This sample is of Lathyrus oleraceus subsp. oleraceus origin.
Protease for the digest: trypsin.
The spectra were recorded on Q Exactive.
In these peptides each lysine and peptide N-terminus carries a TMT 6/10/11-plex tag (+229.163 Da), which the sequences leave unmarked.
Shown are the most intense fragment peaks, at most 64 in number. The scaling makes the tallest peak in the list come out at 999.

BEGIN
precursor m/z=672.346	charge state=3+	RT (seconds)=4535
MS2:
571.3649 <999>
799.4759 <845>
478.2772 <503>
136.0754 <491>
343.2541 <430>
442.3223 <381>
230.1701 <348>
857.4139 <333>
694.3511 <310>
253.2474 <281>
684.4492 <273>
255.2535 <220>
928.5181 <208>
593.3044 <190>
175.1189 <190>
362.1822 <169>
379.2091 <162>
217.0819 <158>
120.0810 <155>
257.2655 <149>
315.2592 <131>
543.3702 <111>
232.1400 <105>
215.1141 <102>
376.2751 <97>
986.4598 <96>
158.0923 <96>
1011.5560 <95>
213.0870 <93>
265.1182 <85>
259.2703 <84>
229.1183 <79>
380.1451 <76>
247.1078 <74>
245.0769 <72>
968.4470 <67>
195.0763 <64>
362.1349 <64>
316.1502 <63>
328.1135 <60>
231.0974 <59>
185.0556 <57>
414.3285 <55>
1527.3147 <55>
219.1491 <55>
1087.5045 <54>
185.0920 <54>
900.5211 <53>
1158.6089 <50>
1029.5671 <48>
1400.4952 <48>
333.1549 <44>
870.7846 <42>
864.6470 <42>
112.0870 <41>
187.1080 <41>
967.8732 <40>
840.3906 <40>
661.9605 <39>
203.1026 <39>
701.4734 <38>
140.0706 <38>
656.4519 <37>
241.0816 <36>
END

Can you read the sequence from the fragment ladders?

Precursor at m/z 672.346 and 3+, hence neutral mass 2014.016 Da.

y series (read from the C-terminus; start 19.018, water plus a proton):
y1 175.1189: +156.1011 = R
y2 232.1400: +57.0211 = G
y3 379.2091: +147.0691 = F
y4 478.2772: +99.0681 = V
y5 593.3044: +115.0272 = D
y6 694.3511: +101.0467 = T
y7 857.4139: +163.0628 = Y
y8 986.4598: +129.0459 = E
y9 1087.5045: +101.0447 = T
Subtracting the last y ion from MH+: 927.52 = an unassigned stretch

b series, N-terminal end first, starting from the mass of a proton (1.007):
b1 343.2541: +342.2468 = L/I with the terminal +229.16
b2 442.3223: +99.0682 = V
b3 571.3649: +129.0426 = E
b4 684.4492: +113.0843 = L/I
b5 799.4759: +115.0267 = D
b6 928.5181: +129.0422 = E
b7 1029.5671: +101.0490 = T
b8 1158.6089: +129.0418 = E

The matching peptide is LVELDETEYTDVFGR; 2014.010 Da is its calculated mass. The ladders do not distinguish L from I.

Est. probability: 99%
Fragment matches:
| m/z | ion |
|---|---|
| 175.1189 | y1 |
| 232.1400 | y2 |
| 379.2091 | y3 |
| 478.2772 | y4 |
| 593.3044 | y5 |
| 694.3511 | y6 |
| 857.4139 | y7 |
| 986.4598 | y8 |
| 1087.5045 | y9 |
| 343.2541 | b1 |
| 442.3223 | b2 |
| 571.3649 | b3 |
| 684.4492 | b4 |
| 799.4759 | b5 |
| 928.5181 | b6 |
| 1029.5671 | b7 |
| 1158.6089 | b8 |
| 158.0923 | y1-NH3 |
| 215.1141 | y2-NH3 |
| 362.1822 | y3-NH3 |
| 840.3906 | y7-NH3 |
| 968.4470 | y8-H2O |
| 1011.5560 | b7-H2O |
| 315.2592 | a1 |
| 414.3285 | a2 |
| 543.3702 | a3 |
| 656.4519 | a4 |
| 900.5211 | a6 |
| 203.1026 | internal ET-CO |
| 213.0870 | internal ET-H2O |
| 217.0819 | internal TD |
| 229.1183 | internal VE |
| 231.0974 | internal ET |
| 245.0769 | internal DE |
| 247.1078 | internal YT-H2O |
| 265.1182 | internal YT |
| 316.1502 | internal TDV |
| 362.1349 | internal YTD-H2O |
| 380.1451 | internal YTD |
| 112.0870 | R-NH3 immonium |
| 120.0810 | F immonium |
| 136.0754 | Y immonium |
| 230.1701 | whole tag |